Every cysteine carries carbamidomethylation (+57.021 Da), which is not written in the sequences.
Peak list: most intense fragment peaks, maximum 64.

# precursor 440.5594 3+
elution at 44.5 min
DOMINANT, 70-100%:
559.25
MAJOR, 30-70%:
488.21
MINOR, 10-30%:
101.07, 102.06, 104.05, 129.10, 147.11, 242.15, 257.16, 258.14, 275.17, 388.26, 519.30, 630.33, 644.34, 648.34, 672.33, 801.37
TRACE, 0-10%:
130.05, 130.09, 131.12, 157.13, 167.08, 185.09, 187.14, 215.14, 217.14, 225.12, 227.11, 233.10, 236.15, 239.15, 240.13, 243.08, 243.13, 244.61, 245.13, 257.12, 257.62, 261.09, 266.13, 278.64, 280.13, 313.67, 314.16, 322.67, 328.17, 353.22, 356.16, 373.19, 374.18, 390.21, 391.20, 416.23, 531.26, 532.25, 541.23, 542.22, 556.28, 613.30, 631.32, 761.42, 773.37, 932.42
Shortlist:
1) SREDALEMLQK - secure, 99%
Formula: C54H94N16O20S
Precursor mass error: +1.0 ppm
Share of listed intensity explained: 86%
Backbone bonds with an ion: 7 of 10
Protein's organism: Paracoccus denitrificans
Order taken from the database: S1-D4
Peaks accounted for: immonium Q 101.07, immonium E 102.06, immonium M 104.05, y1-H2O 129.10, y1-NH3 130.09, y1 147.11, internal LE-CO 215.14, internal ML-CO 217.14, internal LE-H2O 225.12, b2-NH3 227.11, internal EM-CO 233.10, internal LQ 242.15, internal EM-H2O 243.08, internal LE 243.13, b4²⁺ 244.61, internal ML 245.13, y2-H2O 257.16, y2-NH3 258.14, internal EM 261.09, y2 275.17, b5²⁺ 280.13, internal LEM-H2O 356.16, internal MLQ 373.19, internal LEM 374.18, y3 388.26, b4 488.21, y4 519.30, a5 531.26, b5-H2O 541.23, b5-NH3 542.22, b5 559.25, y5-H2O 630.33, a6 644.34, y5 648.34, b6 672.33, y6 761.42, b7 801.37, b8 932.42

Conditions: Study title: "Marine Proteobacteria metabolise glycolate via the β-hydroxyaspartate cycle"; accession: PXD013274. The sample was sourced from Paracoccus denitrificans PD1222. Mid-exponential cells in minimal medium with succinate or glycolate; SDS lysis with heat and sonication, TCEP reduction, iodoacetamide alkylation, SP3 cleanup, trypsin digestion, C18 desalting; LC-MS/MS on Q Exactive. Experimental condition: strain: PD1222; material: cells; time: mid-exponential phase; extract: SDS lysate, tryptic peptides (SP3). Digested with trypsin. The instrument used was Q Exactive.